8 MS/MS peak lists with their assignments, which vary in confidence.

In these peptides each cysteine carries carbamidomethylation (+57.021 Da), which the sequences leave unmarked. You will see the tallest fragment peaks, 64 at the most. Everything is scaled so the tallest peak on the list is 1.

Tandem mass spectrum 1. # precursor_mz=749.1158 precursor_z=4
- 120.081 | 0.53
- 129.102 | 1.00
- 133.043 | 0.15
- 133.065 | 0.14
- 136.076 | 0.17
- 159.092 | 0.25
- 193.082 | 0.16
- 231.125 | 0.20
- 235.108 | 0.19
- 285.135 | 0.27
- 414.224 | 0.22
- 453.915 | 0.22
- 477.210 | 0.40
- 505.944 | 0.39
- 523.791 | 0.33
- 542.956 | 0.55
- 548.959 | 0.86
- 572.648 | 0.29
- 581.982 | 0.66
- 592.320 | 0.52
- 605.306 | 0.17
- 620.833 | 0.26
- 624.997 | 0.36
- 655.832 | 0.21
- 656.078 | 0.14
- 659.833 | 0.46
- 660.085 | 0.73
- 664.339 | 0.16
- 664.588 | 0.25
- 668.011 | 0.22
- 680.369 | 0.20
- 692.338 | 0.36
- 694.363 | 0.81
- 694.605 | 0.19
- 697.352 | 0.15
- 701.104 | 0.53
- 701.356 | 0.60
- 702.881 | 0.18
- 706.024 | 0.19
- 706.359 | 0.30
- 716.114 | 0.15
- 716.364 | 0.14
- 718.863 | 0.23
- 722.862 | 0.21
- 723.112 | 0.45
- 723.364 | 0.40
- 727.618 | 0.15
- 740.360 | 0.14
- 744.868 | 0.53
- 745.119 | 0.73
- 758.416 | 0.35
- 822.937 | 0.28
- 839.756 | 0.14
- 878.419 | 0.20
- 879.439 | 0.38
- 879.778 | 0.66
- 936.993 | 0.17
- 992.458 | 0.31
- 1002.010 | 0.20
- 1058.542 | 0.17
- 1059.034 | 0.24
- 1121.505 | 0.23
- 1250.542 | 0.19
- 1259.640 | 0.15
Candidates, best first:
#1 SRRATTPLYHGFKEVEENWSKHFSS [0.90]
Peptide ends: one end was not made by the enzyme
Marked peaks:
- 120.081 | 0.53 immonium F
- 129.102 | 1.00 n/a
- 133.043 | 0.15 n/a
- 133.065 | 0.14 n/a
- 136.076 | 0.17 immonium Y
- 159.092 | 0.25 immonium W
- 193.082 | 0.16 y2
- 231.125 | 0.20 n/a
- 235.108 | 0.19 internal FS
- 285.135 | 0.27 internal HF
- 414.224 | 0.22 b11^3+
- 453.915 | 0.22 n/a
- 477.210 | 0.40 y4
- 505.944 | 0.39 b13^3+
- 523.791 | 0.33 b9^2+
- 542.956 | 0.55 n/a
- 548.959 | 0.86 b14^3+
- 572.648 | 0.29 n/a
- 581.982 | 0.66 b15^3+
- 592.320 | 0.52 b10^2+
- 605.306 | 0.17 y5
- 620.833 | 0.26 b11^2+
- 624.997 | 0.36 b16^3+
- 655.832 | 0.21 n/a
- 656.078 | 0.14 n/a
- 659.833 | 0.46 n/a
- 660.085 | 0.73 n/a
- 664.339 | 0.16 n/a
- 664.588 | 0.25 n/a
- 668.011 | 0.22 b17^3+
- 680.369 | 0.20 n/a
- 692.338 | 0.36 y6
- 694.363 | 0.81 b12^2+
- 694.605 | 0.19 n/a
- 697.352 | 0.15 n/a
- 701.104 | 0.53 n/a
- 701.356 | 0.60 n/a
- 702.881 | 0.18 n/a
- 706.024 | 0.19 b18^3+
- 706.359 | 0.30 b18^3+ 13C
- 716.114 | 0.15 n/a
- 716.364 | 0.14 n/a
- 718.863 | 0.23 n/a
- 722.862 | 0.21 n/a
- 723.112 | 0.45 n/a
- 723.364 | 0.40 n/a
- 727.618 | 0.15 n/a
- 740.360 | 0.14 n/a
- 744.868 | 0.53 p-17^4+
- 745.119 | 0.73 p-17^4+ 13C
- 758.416 | 0.35 b13^2+
- 822.937 | 0.28 b14^2+
- 839.756 | 0.14 b21^3+
- 878.419 | 0.20 y7
- 879.439 | 0.38 n/a
- 879.778 | 0.66 n/a
- 936.993 | 0.17 b16^2+
- 992.458 | 0.31 y8
- 1002.010 | 0.20 n/a
- 1058.542 | 0.17 b18^2+
- 1059.034 | 0.24 n/a
- 1121.505 | 0.23 y9
- 1250.542 | 0.19 y10
- 1259.640 | 0.15 n/a

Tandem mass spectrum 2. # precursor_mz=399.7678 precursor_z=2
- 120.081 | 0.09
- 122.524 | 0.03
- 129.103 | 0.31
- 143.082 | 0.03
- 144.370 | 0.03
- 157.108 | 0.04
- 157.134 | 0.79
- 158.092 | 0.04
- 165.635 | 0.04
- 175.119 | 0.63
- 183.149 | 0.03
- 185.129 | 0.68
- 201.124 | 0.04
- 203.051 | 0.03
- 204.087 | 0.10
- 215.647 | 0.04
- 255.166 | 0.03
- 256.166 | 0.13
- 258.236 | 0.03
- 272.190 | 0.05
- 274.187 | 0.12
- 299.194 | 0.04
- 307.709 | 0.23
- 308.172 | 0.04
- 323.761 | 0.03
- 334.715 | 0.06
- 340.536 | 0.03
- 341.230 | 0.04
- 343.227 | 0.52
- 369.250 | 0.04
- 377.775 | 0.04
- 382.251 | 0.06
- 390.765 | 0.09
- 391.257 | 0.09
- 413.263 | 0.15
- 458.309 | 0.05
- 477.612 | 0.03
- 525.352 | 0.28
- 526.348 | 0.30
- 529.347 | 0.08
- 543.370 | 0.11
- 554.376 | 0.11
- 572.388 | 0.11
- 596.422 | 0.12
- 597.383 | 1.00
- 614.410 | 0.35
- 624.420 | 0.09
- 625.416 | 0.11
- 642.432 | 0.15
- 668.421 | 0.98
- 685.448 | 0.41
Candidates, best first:
#1 LAALRVR [0.99]
Peptide ends: one end was not made by the enzyme
Marked peaks:
- 120.081 | 0.09 n/a
- 122.524 | 0.03 n/a
- 129.103 | 0.31 n/a
- 143.082 | 0.03 internal AA
- 144.370 | 0.03 n/a
- 157.108 | 0.04 y1-18
- 157.134 | 0.79 a2
- 158.092 | 0.04 y1-17
- 165.635 | 0.04 n/a
- 175.119 | 0.63 y1
- 183.149 | 0.03 n/a
- 185.129 | 0.68 b2
- 201.124 | 0.04 n/a
- 203.051 | 0.03 n/a
- 204.087 | 0.10 n/a
- 215.647 | 0.04 n/a
- 255.166 | 0.03 n/a
- 256.166 | 0.13 b3
- 258.236 | 0.03 n/a
- 272.190 | 0.05 y4^2+
- 274.187 | 0.12 y2
- 299.194 | 0.04 y5-17^2+
- 307.709 | 0.23 y5^2+
- 308.172 | 0.04 n/a
- 323.761 | 0.03 n/a
- 334.715 | 0.06 y6-17^2+
- 340.536 | 0.03 n/a
- 341.230 | 0.04 internal ALR
- 343.227 | 0.52 y6^2+
- 369.250 | 0.04 b4
- 377.775 | 0.04 n/a
- 382.251 | 0.06 n/a
- 390.765 | 0.09 p-18^2+
- 391.257 | 0.09 p-17^2+
- 413.263 | 0.15 y3-17
- 458.309 | 0.05 n/a
- 477.612 | 0.03 n/a
- 525.352 | 0.28 b5
- 526.348 | 0.30 y4-17
- 529.347 | 0.08 n/a
- 543.370 | 0.11 y4
- 554.376 | 0.11 n/a
- 572.388 | 0.11 n/a
- 596.422 | 0.12 a6
- 597.383 | 1.00 y5-17
- 614.410 | 0.35 y5
- 624.420 | 0.09 b6
- 625.416 | 0.11 n/a
- 642.432 | 0.15 n/a
- 668.421 | 0.98 y6-17
- 685.448 | 0.41 y6

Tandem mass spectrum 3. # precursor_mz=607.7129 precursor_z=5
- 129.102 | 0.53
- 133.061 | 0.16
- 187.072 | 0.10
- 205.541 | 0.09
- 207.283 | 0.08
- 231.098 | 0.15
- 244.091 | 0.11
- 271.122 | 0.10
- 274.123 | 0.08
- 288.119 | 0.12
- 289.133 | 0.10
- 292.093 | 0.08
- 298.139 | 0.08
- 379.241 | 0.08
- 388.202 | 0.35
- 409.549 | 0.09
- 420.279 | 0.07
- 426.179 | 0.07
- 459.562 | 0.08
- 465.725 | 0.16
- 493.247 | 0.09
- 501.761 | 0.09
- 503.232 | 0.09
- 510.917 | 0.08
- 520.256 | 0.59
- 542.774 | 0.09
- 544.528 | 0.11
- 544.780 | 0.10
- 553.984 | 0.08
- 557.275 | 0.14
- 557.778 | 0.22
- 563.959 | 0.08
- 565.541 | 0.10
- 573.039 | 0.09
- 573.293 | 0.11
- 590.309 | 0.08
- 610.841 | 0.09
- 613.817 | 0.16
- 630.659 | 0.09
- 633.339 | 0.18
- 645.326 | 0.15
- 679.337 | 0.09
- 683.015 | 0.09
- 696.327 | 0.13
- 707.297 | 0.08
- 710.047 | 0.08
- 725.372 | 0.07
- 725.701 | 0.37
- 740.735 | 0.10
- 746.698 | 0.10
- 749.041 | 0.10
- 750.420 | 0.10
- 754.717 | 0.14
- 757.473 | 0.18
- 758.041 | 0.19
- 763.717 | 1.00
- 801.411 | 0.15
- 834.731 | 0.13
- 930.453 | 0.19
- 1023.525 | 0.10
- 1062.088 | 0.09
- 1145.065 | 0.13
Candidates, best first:
#1 DKADRVYHQLMGHRPQLENLLCKVN [0.90]
Peptide ends: one end was not made by the enzyme
Marked peaks:
- 129.102 | 0.53 n/a
- 133.061 | 0.16 y1
- 187.072 | 0.10 n/a
- 205.541 | 0.09 n/a
- 207.283 | 0.08 n/a
- 231.098 | 0.15 n/a
- 244.091 | 0.11 n/a
- 271.122 | 0.10 n/a
- 274.123 | 0.08 n/a
- 288.119 | 0.12 n/a
- 289.133 | 0.10 n/a
- 292.093 | 0.08 n/a
- 298.139 | 0.08 b3-17
- 379.241 | 0.08 n/a
- 388.202 | 0.35 internal CKV
- 409.549 | 0.09 b10^3+
- 420.279 | 0.07 n/a
- 426.179 | 0.07 n/a
- 459.562 | 0.08 n/a
- 465.725 | 0.16 n/a
- 493.247 | 0.09 b8^2+
- 501.761 | 0.09 n/a
- 503.232 | 0.09 y4-17
- 510.917 | 0.08 n/a
- 520.256 | 0.59 y4
- 542.774 | 0.09 n/a
- 544.528 | 0.11 n/a
- 544.780 | 0.10 n/a
- 553.984 | 0.08 n/a
- 557.275 | 0.14 b9^2+
- 557.778 | 0.22 n/a
- 563.959 | 0.08 n/a
- 565.541 | 0.10 n/a
- 573.039 | 0.09 n/a
- 573.293 | 0.11 n/a
- 590.309 | 0.08 n/a
- 610.841 | 0.09 n/a
- 613.817 | 0.16 b10^2+
- 630.659 | 0.09 n/a
- 633.339 | 0.18 y5
- 645.326 | 0.15 n/a
- 679.337 | 0.09 b11^2+
- 683.015 | 0.09 n/a
- 696.327 | 0.13 n/a
- 707.297 | 0.08 n/a
- 710.047 | 0.08 n/a
- 725.372 | 0.07 n/a
- 725.701 | 0.37 b18^3+
- 740.735 | 0.10 n/a
- 746.698 | 0.10 n/a
- 749.041 | 0.10 n/a
- 750.420 | 0.10 n/a
- 754.717 | 0.14 n/a
- 757.473 | 0.18 n/a
- 758.041 | 0.19 n/a
- 763.717 | 1.00 b19^3+
- 801.411 | 0.15 b20^3+
- 834.731 | 0.13 n/a
- 930.453 | 0.19 n/a
- 1023.525 | 0.10 b17^2+
- 1062.088 | 0.09 n/a
- 1145.065 | 0.13 b19^2+

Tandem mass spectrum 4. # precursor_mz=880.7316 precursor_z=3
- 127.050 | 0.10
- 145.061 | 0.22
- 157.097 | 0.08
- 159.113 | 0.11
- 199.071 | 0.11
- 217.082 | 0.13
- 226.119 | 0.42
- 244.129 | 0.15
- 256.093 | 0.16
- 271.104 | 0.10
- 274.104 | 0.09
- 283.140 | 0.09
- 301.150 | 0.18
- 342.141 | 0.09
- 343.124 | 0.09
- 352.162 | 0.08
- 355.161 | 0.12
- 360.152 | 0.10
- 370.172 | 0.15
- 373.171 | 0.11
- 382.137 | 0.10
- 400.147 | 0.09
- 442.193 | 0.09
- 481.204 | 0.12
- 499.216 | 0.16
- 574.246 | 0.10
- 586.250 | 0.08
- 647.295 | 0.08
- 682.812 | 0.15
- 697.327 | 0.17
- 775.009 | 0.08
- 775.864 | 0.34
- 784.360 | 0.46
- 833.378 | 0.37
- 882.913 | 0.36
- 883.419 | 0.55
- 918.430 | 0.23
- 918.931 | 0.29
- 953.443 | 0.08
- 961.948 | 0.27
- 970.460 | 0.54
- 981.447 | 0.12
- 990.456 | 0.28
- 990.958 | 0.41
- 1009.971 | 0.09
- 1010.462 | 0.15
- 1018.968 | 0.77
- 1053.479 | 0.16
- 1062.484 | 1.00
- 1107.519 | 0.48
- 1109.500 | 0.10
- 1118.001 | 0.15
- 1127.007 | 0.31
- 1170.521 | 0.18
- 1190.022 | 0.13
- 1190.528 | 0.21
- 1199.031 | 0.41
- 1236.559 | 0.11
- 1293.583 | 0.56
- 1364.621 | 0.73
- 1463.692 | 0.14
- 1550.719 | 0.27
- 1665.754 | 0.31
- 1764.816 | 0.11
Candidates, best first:
#1 GSVGSESGGSAVDSVAGEHSVSGRSSAYG [0.99]
Peptide ends: one end was not made by the enzyme
Marked peaks:
- 127.050 | 0.10 b2-18
- 145.061 | 0.22 b2
- 157.097 | 0.08 internal VG
- 159.113 | 0.11 n/a
- 199.071 | 0.11 internal SE-18
- 217.082 | 0.13 internal SE
- 226.119 | 0.42 b3-18
- 244.129 | 0.15 b3
- 256.093 | 0.16 internal GSE-18
- 271.104 | 0.10 n/a
- 274.104 | 0.09 internal GSE
- 283.140 | 0.09 b4-18
- 301.150 | 0.18 b4
- 342.141 | 0.09 n/a
- 343.124 | 0.09 n/a
- 352.162 | 0.08 n/a
- 355.161 | 0.12 n/a
- 360.152 | 0.10 n/a
- 370.172 | 0.15 b5-18
- 373.171 | 0.11 internal VGSE
- 382.137 | 0.10 n/a
- 400.147 | 0.09 n/a
- 442.193 | 0.09 n/a
- 481.204 | 0.12 n/a
- 499.216 | 0.16 b6-18
- 574.246 | 0.10 n/a
- 586.250 | 0.08 b7-18
- 647.295 | 0.08 y13^2+
- 682.812 | 0.15 y14^2+
- 697.327 | 0.17 y7
- 775.009 | 0.08 n/a
- 775.864 | 0.34 y16^2+
- 784.360 | 0.46 y8
- 833.378 | 0.37 y17^2+
- 882.913 | 0.36 y18^2+
- 883.419 | 0.55 y18^2+ 13C
- 918.430 | 0.23 y19^2+
- 918.931 | 0.29 y19^2+ 13C
- 953.443 | 0.08 n/a
- 961.948 | 0.27 y20^2+
- 970.460 | 0.54 y10
- 981.447 | 0.12 y21-18^2+
- 990.456 | 0.28 y21^2+
- 990.958 | 0.41 y21^2+ 13C
- 1009.971 | 0.09 y22-18^2+
- 1010.462 | 0.15 y22-17^2+
- 1018.968 | 0.77 y22^2+
- 1053.479 | 0.16 y23-18^2+
- 1062.484 | 1.00 y23^2+
- 1107.519 | 0.48 y11
- 1109.500 | 0.10 n/a
- 1118.001 | 0.15 y24-18^2+
- 1127.007 | 0.31 y24^2+
- 1170.521 | 0.18 y25^2+
- 1190.022 | 0.13 y26-18^2+
- 1190.528 | 0.21 y26-17^2+
- 1199.031 | 0.41 y26^2+
- 1236.559 | 0.11 y12
- 1293.583 | 0.56 y13
- 1364.621 | 0.73 y14
- 1463.692 | 0.14 y15
- 1550.719 | 0.27 y16
- 1665.754 | 0.31 y17
- 1764.816 | 0.11 y18

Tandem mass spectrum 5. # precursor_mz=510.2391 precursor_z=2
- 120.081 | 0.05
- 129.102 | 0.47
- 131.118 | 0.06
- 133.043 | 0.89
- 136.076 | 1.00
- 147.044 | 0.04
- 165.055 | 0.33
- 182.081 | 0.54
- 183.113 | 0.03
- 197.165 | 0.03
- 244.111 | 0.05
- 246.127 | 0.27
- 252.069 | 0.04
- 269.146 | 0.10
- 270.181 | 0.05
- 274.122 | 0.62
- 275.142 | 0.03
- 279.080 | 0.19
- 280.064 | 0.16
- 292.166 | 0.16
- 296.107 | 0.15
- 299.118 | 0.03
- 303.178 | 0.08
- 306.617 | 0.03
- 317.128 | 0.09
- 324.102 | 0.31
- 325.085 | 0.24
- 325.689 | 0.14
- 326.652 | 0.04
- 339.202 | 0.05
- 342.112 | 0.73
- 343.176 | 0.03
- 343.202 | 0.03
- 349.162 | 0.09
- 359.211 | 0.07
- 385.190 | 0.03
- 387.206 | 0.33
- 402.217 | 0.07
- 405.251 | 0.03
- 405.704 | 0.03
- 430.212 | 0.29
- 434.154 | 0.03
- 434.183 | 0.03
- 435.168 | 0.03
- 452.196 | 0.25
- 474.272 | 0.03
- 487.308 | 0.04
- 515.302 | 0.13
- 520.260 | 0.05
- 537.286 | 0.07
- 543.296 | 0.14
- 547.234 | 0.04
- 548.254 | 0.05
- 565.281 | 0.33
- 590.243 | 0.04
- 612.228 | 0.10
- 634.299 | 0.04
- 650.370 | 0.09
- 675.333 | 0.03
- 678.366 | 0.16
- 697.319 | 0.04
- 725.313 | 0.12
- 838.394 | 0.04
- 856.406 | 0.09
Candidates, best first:
#1 YKCLICY [0.99]
Peptide ends: one end was not made by the enzyme
Marked peaks:
- 120.081 | 0.05 n/a
- 129.102 | 0.47 n/a
- 131.118 | 0.06 n/a
- 133.043 | 0.89 immonium C(cam)
- 136.076 | 1.00 immonium Y
- 147.044 | 0.04 n/a
- 165.055 | 0.33 n/a
- 182.081 | 0.54 y1
- 183.113 | 0.03 n/a
- 197.165 | 0.03 n/a
- 244.111 | 0.05 n/a
- 246.127 | 0.27 n/a
- 252.069 | 0.04 n/a
- 269.146 | 0.10 n/a
- 270.181 | 0.05 n/a
- 274.122 | 0.62 n/a
- 275.142 | 0.03 b2-17
- 279.080 | 0.19 n/a
- 280.064 | 0.16 n/a
- 292.166 | 0.16 b2
- 296.107 | 0.15 n/a
- 299.118 | 0.03 n/a
- 303.178 | 0.08 n/a
- 306.617 | 0.03 n/a
- 317.128 | 0.09 n/a
- 324.102 | 0.31 y2-18
- 325.085 | 0.24 n/a
- 325.689 | 0.14 n/a
- 326.652 | 0.04 n/a
- 339.202 | 0.05 n/a
- 342.112 | 0.73 y2
- 343.176 | 0.03 n/a
- 343.202 | 0.03 n/a
- 349.162 | 0.09 n/a
- 359.211 | 0.07 n/a
- 385.190 | 0.03 n/a
- 387.206 | 0.33 internal CLI
- 402.217 | 0.07 internal KCL
- 405.251 | 0.03 n/a
- 405.704 | 0.03 n/a
- 430.212 | 0.29 n/a
- 434.154 | 0.03 n/a
- 434.183 | 0.03 b3-18
- 435.168 | 0.03 b3-17
- 452.196 | 0.25 b3
- 474.272 | 0.03 n/a
- 487.308 | 0.04 n/a
- 515.302 | 0.13 internal KCLI
- 520.260 | 0.05 n/a
- 537.286 | 0.07 a4
- 543.296 | 0.14 n/a
- 547.234 | 0.04 internal CLIC
- 548.254 | 0.05 b4-17
- 565.281 | 0.33 b4
- 590.243 | 0.04 n/a
- 612.228 | 0.10 n/a
- 634.299 | 0.04 n/a
- 650.370 | 0.09 a5
- 675.333 | 0.03 n/a
- 678.366 | 0.16 b5
- 697.319 | 0.04 n/a
- 725.313 | 0.12 n/a
- 838.394 | 0.04 b6
- 856.406 | 0.09 y6

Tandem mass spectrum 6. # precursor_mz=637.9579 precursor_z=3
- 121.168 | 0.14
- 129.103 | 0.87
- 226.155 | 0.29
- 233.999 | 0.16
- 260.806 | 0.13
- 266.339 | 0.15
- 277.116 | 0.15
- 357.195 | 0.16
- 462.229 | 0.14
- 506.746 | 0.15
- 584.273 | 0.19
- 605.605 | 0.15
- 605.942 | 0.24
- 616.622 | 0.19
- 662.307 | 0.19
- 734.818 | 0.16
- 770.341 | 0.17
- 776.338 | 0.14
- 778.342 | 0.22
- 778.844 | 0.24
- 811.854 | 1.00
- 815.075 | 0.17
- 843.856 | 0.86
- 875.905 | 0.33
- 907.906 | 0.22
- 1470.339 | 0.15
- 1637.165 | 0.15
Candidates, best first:
#1 PKMSETERQSM[+15.9949]ESERA [0.70]
#2 PKM[+15.9949]SETERQSMESERA [0.20]
Positional isomers that this scan does not fully resolve.
Marked peaks (best match):
- 121.168 | 0.14 n/a
- 129.103 | 0.87 n/a
- 226.155 | 0.29 b2
- 233.999 | 0.16 n/a
- 260.806 | 0.13 n/a
- 266.339 | 0.15 n/a
- 277.116 | 0.15 n/a
- 357.195 | 0.16 b3
- 462.229 | 0.14 y4
- 506.746 | 0.15 n/a
- 584.273 | 0.19 n/a
- 605.605 | 0.15 y15^3+
- 605.942 | 0.24 y15^3+ 13C
- 616.622 | 0.19 p-64^3+
- 662.307 | 0.19 n/a
- 734.818 | 0.16 y12^2+
- 770.341 | 0.17 n/a
- 776.338 | 0.14 n/a
- 778.342 | 0.22 y13^2+
- 778.844 | 0.24 y13^2+ 13C
- 811.854 | 1.00 y14-64^2+
- 815.075 | 0.17 n/a
- 843.856 | 0.86 y14^2+
- 875.905 | 0.33 y15-64^2+
- 907.906 | 0.22 y15^2+
- 1470.339 | 0.15 n/a
- 1637.165 | 0.15 n/a

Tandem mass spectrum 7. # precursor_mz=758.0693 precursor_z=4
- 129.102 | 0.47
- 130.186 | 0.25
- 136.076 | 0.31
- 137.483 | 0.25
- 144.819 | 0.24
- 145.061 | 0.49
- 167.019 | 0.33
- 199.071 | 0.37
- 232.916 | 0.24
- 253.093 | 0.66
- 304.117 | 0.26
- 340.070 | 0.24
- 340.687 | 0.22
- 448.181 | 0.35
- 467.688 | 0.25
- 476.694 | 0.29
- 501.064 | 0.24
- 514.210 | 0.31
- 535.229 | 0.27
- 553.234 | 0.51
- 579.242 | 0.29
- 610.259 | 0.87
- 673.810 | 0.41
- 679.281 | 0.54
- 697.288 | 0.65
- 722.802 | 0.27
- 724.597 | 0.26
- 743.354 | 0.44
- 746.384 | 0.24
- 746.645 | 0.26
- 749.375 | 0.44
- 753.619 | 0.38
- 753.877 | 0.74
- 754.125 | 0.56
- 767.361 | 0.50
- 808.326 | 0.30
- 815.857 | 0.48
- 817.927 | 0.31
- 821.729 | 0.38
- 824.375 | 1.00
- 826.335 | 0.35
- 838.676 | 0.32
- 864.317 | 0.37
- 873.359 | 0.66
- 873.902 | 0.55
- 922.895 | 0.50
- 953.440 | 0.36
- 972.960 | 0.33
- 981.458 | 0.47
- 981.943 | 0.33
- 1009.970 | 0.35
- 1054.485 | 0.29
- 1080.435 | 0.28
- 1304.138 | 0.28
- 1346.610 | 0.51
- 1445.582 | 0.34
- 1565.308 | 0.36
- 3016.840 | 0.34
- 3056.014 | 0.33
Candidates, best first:
#1 DHGGSVGSESGGSAVDSVAGEHSVSGRSS[+79.9663]AYG [0.40]
#2 DHGGSVGSESGGSAVDSVAGEHSVSGRS[+79.9663]SAYG [0.30]
#3 DHGGSVGSESGGSAVDSVAGEHSVS[+79.9663]GRSSAYG [0.15]
#4 something unlisted [0.15]
Positional isomers that this scan does not fully resolve.
Marked peaks (best match):
- 129.102 | 0.47 n/a
- 130.186 | 0.25 n/a
- 136.076 | 0.31 immonium Y
- 137.483 | 0.25 n/a
- 144.819 | 0.24 n/a
- 145.061 | 0.49 internal GS
- 167.019 | 0.33 n/a
- 199.071 | 0.37 n/a
- 232.916 | 0.24 n/a
- 253.093 | 0.66 b2
- 304.117 | 0.26 internal SES
- 340.070 | 0.24 n/a
- 340.687 | 0.22 n/a
- 448.181 | 0.35 b10-18^2+
- 467.688 | 0.25 n/a
- 476.694 | 0.29 b11-18^2+
- 501.064 | 0.24 n/a
- 514.210 | 0.31 b12^2+
- 535.229 | 0.27 b6-18
- 553.234 | 0.51 b6
- 579.242 | 0.29 n/a
- 610.259 | 0.87 b7
- 673.810 | 0.41 y14-98^2+
- 679.281 | 0.54 b8-18
- 697.288 | 0.65 b8
- 722.802 | 0.27 y14^2+
- 724.597 | 0.26 n/a
- 743.354 | 0.44 n/a
- 746.384 | 0.24 n/a
- 746.645 | 0.26 n/a
- 749.375 | 0.44 n/a
- 753.619 | 0.38 n/a
- 753.877 | 0.74 n/a
- 754.125 | 0.56 n/a
- 767.361 | 0.50 n/a
- 808.326 | 0.30 b9-18
- 815.857 | 0.48 y16^2+
- 817.927 | 0.31 n/a
- 821.729 | 0.38 n/a
- 824.375 | 1.00 y17-98^2+
- 826.335 | 0.35 b9
- 838.676 | 0.32 n/a
- 864.317 | 0.37 y8
- 873.359 | 0.66 y17^2+
- 873.902 | 0.55 y18-98^2+
- 922.895 | 0.50 y18^2+
- 953.440 | 0.36 n/a
- 972.960 | 0.33 n/a
- 981.458 | 0.47 y21-98^2+
- 981.943 | 0.33 n/a
- 1009.970 | 0.35 y22-98^2+
- 1054.485 | 0.29 n/a
- 1080.435 | 0.28 n/a
- 1304.138 | 0.28 n/a
- 1346.610 | 0.51 y14-98
- 1445.582 | 0.34 n/a
- 1565.308 | 0.36 n/a
- 3016.840 | 0.34 n/a
- 3056.014 | 0.33 n/a

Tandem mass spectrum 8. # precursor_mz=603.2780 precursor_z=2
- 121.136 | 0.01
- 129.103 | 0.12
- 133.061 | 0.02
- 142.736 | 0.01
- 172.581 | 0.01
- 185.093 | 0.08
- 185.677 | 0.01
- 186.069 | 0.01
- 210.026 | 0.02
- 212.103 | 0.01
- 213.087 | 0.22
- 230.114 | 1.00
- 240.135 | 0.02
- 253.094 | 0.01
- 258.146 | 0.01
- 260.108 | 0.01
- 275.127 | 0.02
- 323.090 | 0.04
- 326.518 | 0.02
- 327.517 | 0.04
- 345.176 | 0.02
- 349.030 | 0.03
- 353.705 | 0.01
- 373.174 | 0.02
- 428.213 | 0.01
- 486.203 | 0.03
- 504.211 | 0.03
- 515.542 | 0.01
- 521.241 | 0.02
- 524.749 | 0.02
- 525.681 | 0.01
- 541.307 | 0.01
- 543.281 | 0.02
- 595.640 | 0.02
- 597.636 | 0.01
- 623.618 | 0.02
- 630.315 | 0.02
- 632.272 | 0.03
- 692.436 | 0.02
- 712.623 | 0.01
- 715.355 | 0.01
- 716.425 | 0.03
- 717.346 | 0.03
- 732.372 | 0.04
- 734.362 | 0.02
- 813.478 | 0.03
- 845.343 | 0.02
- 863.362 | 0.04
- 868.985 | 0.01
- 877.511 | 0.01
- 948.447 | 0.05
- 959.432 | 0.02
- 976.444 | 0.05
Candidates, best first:
#1 DEKMQSSGIPN [0.99]
Peptide ends: one end was not made by the enzyme
Marked peaks:
- 121.136 | 0.01 n/a
- 129.103 | 0.12 n/a
- 133.061 | 0.02 y1
- 142.736 | 0.01 n/a
- 172.581 | 0.01 n/a
- 185.093 | 0.08 n/a
- 185.677 | 0.01 n/a
- 186.069 | 0.01 n/a
- 210.026 | 0.02 n/a
- 212.103 | 0.01 y2-18
- 213.087 | 0.22 y2-17
- 230.114 | 1.00 y2
- 240.135 | 0.02 internal EK-18
- 253.094 | 0.01 n/a
- 258.146 | 0.01 internal EK
- 260.108 | 0.01 internal MQ
- 275.127 | 0.02 n/a
- 323.090 | 0.04 n/a
- 326.518 | 0.02 n/a
- 327.517 | 0.04 n/a
- 345.176 | 0.02 a3
- 349.030 | 0.03 n/a
- 353.705 | 0.01 n/a
- 373.174 | 0.02 b3
- 428.213 | 0.01 n/a
- 486.203 | 0.03 b4-18
- 504.211 | 0.03 b4
- 515.542 | 0.01 n/a
- 521.241 | 0.02 n/a
- 524.749 | 0.02 n/a
- 525.681 | 0.01 n/a
- 541.307 | 0.01 n/a
- 543.281 | 0.02 n/a
- 595.640 | 0.02 n/a
- 597.636 | 0.01 n/a
- 623.618 | 0.02 n/a
- 630.315 | 0.02 n/a
- 632.272 | 0.03 b5
- 692.436 | 0.02 n/a
- 712.623 | 0.01 n/a
- 715.355 | 0.01 n/a
- 716.425 | 0.03 n/a
- 717.346 | 0.03 n/a
- 732.372 | 0.04 n/a
- 734.362 | 0.02 n/a
- 813.478 | 0.03 n/a
- 845.343 | 0.02 b8-18
- 863.362 | 0.04 b8
- 868.985 | 0.01 n/a
- 877.511 | 0.01 n/a
- 948.447 | 0.05 a9
- 959.432 | 0.02 n/a
- 976.444 | 0.05 b9

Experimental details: The peptides result from digestion with Asp-N. Recorded with HCD fragmentation (instrument: Orbitrap Exploris 480).